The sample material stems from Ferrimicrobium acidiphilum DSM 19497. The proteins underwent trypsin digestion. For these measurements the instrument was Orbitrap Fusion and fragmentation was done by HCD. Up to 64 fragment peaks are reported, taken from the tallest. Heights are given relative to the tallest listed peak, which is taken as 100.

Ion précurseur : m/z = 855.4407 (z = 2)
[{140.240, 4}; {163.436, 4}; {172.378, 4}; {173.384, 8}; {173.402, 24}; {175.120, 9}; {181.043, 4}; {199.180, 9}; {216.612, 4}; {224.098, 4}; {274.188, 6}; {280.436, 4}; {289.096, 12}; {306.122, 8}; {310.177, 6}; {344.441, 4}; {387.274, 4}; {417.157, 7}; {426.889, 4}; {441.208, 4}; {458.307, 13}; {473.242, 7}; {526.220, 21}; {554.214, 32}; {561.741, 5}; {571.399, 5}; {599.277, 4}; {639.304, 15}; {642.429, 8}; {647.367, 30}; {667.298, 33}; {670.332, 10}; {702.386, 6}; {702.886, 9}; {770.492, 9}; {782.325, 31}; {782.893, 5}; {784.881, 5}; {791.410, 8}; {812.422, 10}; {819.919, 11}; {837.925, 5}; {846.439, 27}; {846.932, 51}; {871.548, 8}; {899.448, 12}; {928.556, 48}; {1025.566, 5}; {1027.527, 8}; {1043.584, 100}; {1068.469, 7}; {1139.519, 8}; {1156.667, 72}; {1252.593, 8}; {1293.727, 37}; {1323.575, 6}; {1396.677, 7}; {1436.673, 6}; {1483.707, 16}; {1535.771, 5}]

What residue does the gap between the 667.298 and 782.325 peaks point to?
Gap: 115.027 | Match: asparagine (N) with deamidation | Residue mass: 115.027

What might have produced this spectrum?
  AGC[Carbamidomethyl]QHLN[Deamidated]GTQALALVR, probability 0.99

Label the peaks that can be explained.
175.120 [y1]; 274.188 [y2]; 387.274 [y3]; 458.307 [y4]; 571.399 [y5]; 642.429 [y6]; 770.492 [y7]; 871.548 [y8]; 928.556 [y9]; 1043.584 [y10]; 1156.667 [y11]; 1293.727 [y12]; 647.367 [y12²⁺]; 791.410 [y14²⁺]; 819.919 [y15²⁺]; 289.096 [b3]; 417.157 [b4]; 554.214 [b5]; 667.298 [b6]; 782.325 [b7]; 1068.469 [b10]; 1252.593 [b12]; 1436.673 [b14]; 1535.771 [b15]; 1025.566 [y10-H2O]; 702.386 [y13-H2O²⁺]; 702.886 [y13-NH3²⁺]; 782.893 [y14-NH3²⁺]; 526.220 [b10-NH3²⁺]; 561.741 [b11-NH3²⁺]; 639.304 [a6]; 846.439 [precursor-H2O²⁺]; 846.932 [precursor-NH3²⁺]

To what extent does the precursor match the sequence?
The theoretical m/z is 855.4412, which gives an error of -0.6 ppm.